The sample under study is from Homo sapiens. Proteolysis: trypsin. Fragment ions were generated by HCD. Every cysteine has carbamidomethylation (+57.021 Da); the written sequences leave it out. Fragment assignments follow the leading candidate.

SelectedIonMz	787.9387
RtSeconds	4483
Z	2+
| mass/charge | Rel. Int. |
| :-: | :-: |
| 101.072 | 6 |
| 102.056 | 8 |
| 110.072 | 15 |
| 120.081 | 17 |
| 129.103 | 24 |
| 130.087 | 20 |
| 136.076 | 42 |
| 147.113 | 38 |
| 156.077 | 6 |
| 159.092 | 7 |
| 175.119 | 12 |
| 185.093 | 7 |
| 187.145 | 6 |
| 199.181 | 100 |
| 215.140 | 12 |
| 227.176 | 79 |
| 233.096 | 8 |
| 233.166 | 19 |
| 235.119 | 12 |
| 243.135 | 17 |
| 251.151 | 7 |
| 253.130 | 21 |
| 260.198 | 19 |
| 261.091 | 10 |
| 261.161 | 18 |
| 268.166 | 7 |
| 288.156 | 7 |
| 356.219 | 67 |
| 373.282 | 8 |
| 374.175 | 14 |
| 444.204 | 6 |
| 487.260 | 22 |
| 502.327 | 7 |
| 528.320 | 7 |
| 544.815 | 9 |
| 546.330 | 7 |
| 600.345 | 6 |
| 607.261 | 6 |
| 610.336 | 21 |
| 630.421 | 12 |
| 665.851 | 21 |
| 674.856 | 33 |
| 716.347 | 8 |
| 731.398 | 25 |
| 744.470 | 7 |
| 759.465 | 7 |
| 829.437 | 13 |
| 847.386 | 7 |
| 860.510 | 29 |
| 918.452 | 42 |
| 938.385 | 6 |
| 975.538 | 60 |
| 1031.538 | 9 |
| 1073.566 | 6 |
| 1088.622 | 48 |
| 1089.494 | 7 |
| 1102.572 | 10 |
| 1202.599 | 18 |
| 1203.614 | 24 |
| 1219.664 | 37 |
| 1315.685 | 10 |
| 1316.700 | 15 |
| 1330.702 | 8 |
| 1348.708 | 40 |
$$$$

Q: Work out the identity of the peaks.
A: {"147.113": "y1", "260.198": "y2", "373.282": "y3", "502.327": "y4", "630.421": "y5", "759.465": "y6", "860.510": "y7", "975.538": "y8", "1088.622": "y9", "544.815": "y9²⁺", "1219.664": "y10", "610.336": "y10²⁺", "1348.708": "y11", "674.856": "y11²⁺", "731.398": "y12²⁺", "227.176": "b2", "356.219": "b3", "487.260": "b4", "600.345": "b5", "1073.566": "b9", "1202.599": "b10", "1315.685": "b11", "129.103": "y1-H2O", "130.087": "y1-NH3", "1330.702": "y11-H2O", "665.851": "y11-H2O²⁺", "199.181": "a2", "215.140": "internal LE-CO", "233.096": "internal EM-CO", "243.135": "internal LE", "261.091": "internal EM", "374.175": "internal LEM", "102.056": "imm. E", "1316.700": "b11+i"}

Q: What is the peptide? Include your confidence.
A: LLEMLDTEKELLK, probability 0.99

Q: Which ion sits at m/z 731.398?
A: The ion y12²⁺ accounts for m/z 731.398: the last 12 residues (LEMLDTEKELLK), charge 2+.